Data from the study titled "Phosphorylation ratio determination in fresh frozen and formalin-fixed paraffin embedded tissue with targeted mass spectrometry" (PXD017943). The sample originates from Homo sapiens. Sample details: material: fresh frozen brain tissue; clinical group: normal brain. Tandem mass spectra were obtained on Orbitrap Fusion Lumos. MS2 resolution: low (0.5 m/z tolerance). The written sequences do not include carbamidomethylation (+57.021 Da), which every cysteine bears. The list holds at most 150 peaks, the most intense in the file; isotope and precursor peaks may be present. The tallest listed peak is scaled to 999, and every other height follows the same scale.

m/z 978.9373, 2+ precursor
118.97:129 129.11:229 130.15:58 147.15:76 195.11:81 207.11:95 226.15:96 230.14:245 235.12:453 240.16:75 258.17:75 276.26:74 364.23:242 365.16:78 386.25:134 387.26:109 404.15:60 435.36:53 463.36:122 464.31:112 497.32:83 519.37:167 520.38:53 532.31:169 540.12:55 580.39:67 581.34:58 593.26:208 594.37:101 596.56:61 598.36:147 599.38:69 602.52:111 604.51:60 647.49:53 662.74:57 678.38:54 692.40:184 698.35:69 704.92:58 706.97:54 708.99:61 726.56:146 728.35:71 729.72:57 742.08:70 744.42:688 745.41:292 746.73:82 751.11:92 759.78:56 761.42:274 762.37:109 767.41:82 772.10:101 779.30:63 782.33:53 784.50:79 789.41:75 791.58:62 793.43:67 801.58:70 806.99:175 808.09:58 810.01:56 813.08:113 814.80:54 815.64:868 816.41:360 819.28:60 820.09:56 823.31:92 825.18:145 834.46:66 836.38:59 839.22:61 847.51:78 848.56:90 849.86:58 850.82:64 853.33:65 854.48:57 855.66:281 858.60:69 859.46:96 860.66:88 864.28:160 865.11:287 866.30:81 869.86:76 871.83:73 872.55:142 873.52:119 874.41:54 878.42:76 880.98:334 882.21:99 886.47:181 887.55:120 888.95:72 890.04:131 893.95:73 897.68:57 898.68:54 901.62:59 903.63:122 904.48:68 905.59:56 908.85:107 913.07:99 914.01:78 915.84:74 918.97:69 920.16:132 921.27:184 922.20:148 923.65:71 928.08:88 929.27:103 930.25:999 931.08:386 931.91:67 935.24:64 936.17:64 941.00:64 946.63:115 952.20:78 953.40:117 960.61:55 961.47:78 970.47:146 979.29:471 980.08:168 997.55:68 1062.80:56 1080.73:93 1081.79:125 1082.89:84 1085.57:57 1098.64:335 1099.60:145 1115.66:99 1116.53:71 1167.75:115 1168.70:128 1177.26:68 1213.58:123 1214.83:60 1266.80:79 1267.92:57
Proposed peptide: TQPHEVS[+79.9663]PEQPKDQEK - 99%
Mods: phosphorylation on S7; Chemical formula: C79H126N23O33P; Calculated mass: 1955.8626 Da; Share of listed intensity explained: 32%; Bond coverage: 10 of 15; Source protein: Protein piccolo (PCLO, Q9Y6V0); Measured neutral mass: 1955.860 Da
Annotation: 930.25 [precursor-H3PO4++] | 815.64 [y14-H3PO4++] | 744.42 [y6] | 1098.64 [y9] | 745.41 [y6 M+1] | 761.42 [b7-H3PO4] | 230.14 [b2] | 129.11 [y1-H2O] | 593.26 [b5] | 692.40 [b6] | 519.37 [y4] | 1099.60 [y9 M+1] | 872.55 [y7] | 386.25 [y3-H2O] | 1213.58 [b10] | 464.31 [b4] | 762.37 [b7-H3PO4 M+1] | 594.37 [b5 M+1] | 859.46 [b7] | 1266.80 [y11-H3PO4] | 147.15 [y1] | 258.17 [y2-H2O] | 276.26 [y2] | 858.60 [b8-H3PO4] | 1267.92 [y11-H3PO4 M+1] | 1085.57 [b9] | 520.38 [y4 M+1]